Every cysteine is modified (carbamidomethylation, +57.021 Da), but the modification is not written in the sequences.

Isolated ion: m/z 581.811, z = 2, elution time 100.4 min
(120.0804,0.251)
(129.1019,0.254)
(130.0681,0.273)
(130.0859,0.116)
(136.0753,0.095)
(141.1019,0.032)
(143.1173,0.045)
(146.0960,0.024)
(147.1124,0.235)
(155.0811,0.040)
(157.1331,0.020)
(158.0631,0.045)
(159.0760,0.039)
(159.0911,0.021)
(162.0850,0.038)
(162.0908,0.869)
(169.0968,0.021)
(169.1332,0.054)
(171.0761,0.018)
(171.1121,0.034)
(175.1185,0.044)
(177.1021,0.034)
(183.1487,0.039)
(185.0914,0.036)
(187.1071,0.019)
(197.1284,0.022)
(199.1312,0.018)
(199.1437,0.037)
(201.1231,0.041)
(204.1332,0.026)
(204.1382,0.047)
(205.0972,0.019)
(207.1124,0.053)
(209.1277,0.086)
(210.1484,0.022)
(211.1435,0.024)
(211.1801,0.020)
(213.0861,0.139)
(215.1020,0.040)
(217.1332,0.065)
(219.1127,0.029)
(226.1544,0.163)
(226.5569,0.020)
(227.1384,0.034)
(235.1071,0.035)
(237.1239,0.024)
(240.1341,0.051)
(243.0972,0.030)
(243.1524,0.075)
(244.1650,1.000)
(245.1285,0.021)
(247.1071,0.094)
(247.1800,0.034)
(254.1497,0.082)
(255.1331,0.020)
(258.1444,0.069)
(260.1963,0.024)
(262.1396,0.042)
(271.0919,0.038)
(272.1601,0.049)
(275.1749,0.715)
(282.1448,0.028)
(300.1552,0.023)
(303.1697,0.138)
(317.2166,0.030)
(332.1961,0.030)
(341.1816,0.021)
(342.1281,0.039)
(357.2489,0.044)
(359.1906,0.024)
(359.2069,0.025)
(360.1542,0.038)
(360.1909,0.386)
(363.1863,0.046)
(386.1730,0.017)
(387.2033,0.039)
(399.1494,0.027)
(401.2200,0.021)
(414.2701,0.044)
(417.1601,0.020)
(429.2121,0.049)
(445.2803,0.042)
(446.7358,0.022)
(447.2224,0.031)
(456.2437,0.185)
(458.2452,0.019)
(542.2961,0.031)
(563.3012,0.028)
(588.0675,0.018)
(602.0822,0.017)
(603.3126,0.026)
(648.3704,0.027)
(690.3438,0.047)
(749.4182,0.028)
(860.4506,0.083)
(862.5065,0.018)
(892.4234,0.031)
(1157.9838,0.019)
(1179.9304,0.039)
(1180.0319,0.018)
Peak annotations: y1 at 147.1124; y2 at 244.1650; y3 at 359.1906; y4 at 456.2437; y5 at 603.3126; y6 at 690.3438; y8 at 860.4506; b2 at 303.1697; b3 at 360.1909; y1-H2O at 129.1019; y1-NH3 at 130.0859; y2-H2O at 226.1544; y2-NH3 at 227.1384; y3-H2O at 341.1816; b5-H2O at 542.2961; a2 at 275.1749; a3 at 332.1961; int(GI-CO) at 143.1173; int(GI) at 171.1121; int(PD-CO) at 185.0914; int(IS) at 201.1231; int(SF-CO) at 207.1124; int(PD) at 213.0861; int(FP-CO) at 217.1332; int(SF) at 235.1071; int(GIS-H2O) at 240.1341; int(FP) at 245.1285; int(GIS) at 258.1444; int(FPD) at 360.1542; immonium F at 120.0804; immonium Y at 136.0753
Candidate: (+26.02)-IYGISFPDPK - strong, 90%
PTMs: an acetaldehyde adduct on the N-terminus
Cleavages seen: 8 of 9
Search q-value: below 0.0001
Organism: Homo sapiens
Measured neutral mass: 1161.607 Da

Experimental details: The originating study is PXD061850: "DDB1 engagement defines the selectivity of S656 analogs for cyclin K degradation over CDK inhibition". The origin of the sample is Homo sapiens. Sample details: strain: OCI-AML5; material: cells. The sample was digested using trypsin. MS/MS on Q Exactive HF, fragmentation by HCD.